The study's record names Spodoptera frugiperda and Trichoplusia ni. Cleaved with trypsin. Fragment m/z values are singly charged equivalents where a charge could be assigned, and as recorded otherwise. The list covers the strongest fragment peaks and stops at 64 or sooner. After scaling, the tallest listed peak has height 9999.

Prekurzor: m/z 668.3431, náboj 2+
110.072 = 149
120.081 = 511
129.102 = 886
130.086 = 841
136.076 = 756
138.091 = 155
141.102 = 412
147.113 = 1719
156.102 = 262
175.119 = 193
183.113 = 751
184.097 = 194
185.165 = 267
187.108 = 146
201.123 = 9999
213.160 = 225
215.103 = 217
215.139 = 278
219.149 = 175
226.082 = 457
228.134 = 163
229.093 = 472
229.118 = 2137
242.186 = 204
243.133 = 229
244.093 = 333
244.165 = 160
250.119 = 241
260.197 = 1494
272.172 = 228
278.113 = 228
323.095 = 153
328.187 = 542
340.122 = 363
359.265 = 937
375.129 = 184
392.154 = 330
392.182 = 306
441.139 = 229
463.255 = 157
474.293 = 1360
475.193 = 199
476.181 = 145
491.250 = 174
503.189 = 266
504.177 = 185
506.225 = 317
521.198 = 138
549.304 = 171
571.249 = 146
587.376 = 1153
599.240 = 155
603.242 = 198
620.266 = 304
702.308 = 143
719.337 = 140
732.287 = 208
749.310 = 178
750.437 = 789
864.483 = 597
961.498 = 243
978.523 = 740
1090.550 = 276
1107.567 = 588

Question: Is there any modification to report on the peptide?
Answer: The answer is no.

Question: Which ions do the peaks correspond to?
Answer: y1-H2O 129.102 | y1-NH3 130.086 | Y immonium 136.076 | y1 147.113 | int VL-CO 185.165 | int DV-CO 187.108 | a2 201.123 | int VL 213.160 | int DV 215.103 | int LE-CO 215.139 | int EN-H2O 226.082 | int NN 229.093 | b2 229.118 | y2-H2O 242.186 | int LE 243.133 | int EN 244.093 | int NY-CO 250.119 | y2 260.197 | int NY 278.113 | int LDV 328.187 | y3 359.265 | int NNY 392.154 | int YLD 392.182 | y4 474.293 | int YLDV 491.250 | int NYLD 506.225 | int ENNY 521.198 | y5 587.376 | b6-NH3 732.287 | b6 749.310 | y6 750.437 | y7 864.483 | y8-NH3 961.498 | y8 978.523 | y9-NH3 1090.550 | y9 1107.567

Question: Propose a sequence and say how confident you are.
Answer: DLENNYLDVLK, 0.99

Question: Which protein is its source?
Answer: Mitochondrial inner membrane protein Mpv17 (LOC118262927, A0A2H1WP30, Spodoptera frugiperda), residues 130 to 140.

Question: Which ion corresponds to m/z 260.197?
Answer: Identity of m/z 260.197: y2 - the last 2 residues (LK), charge 1+.

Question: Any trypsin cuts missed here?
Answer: It has none.